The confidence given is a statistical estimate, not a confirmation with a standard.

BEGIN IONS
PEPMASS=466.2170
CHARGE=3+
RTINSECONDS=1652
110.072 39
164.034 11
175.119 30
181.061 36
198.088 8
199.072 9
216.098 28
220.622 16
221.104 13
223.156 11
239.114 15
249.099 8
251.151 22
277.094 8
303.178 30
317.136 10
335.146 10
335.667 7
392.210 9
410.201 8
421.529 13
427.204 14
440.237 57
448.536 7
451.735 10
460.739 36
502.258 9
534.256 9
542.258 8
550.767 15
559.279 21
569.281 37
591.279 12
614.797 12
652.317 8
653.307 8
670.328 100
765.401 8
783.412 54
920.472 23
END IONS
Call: SQNM[Oxidation]HLTEHQR, 99%
Mods: oxidation on M4 | Elemental formula: C55H89N21O20S | Calculated mass: 1395.6313 Da | Error: -1.6 ppm | Matched intensity: 76% | Bonds covered: 9 of 10 | Neutral mass: 1395.629 Da | Order not fixed by the main ion series: S1-Q2
Fragment annotation:
- y1, 175.119
- y2, 303.178
- y3, 440.237
- y3 2+, 220.622
- y4, 569.281
- y5, 670.328
- y5 2+, 335.667
- y6, 783.412
- y6 2+, 392.210
- y7, 920.472
- y7 2+, 460.739
- y8 2+, 534.256
- y9 2+, 591.279
- b2, 216.098
- y5-H2O, 652.317
- y5-NH3, 653.307
- y6-H2O, 765.401
- y7-H2O 2+, 451.735
- y8-CH4SO 2+, 502.258
- y9-CH4SO 2+, 559.279
- b2-H2O, 198.088
- b2-NH3, 199.072
- int(HL-CO), 223.156
- int(HL), 251.151
- imm(H), 110.072

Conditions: Sample organism: Homo sapiens. Fragmentation by HCD.